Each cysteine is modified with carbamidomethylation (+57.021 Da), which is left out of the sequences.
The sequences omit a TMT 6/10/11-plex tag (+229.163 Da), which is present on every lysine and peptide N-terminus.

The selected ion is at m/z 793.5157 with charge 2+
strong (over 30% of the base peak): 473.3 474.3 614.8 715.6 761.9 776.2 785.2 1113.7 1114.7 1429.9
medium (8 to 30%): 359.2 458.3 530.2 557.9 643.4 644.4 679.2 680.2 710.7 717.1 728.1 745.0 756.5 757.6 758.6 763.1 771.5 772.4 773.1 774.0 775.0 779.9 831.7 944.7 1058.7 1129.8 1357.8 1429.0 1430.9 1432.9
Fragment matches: b1 at 359.2 | b2 at 458.3 | y2 at 473.3 | y7^2 at 614.8 | b4 at 643.4 | b4 13C at 644.4 | b5 at 756.5 | b6 at 1113.7
Proposed sequence: EVANLKPK
Assignment confidence: almost certain, 99%
Modifications: only the fixed ones
Molecular formula: C64[13C]12H131N14[15N]3O18
Error: -0.2 ppm
Organism: Homo sapiens
Neutral mass: 1585.017 Da
Residues the ladder does not order: A3-N4, P7-K8

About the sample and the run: This one is from Homo sapiens. The sample: fraction: 18. The enzyme used for digestion was trypsin. The measurements used Orbitrap Fusion Lumos as the mass spectrometer and CID for fragmentation. Fragment masses are of low resolution, good to about 0.5 m/z.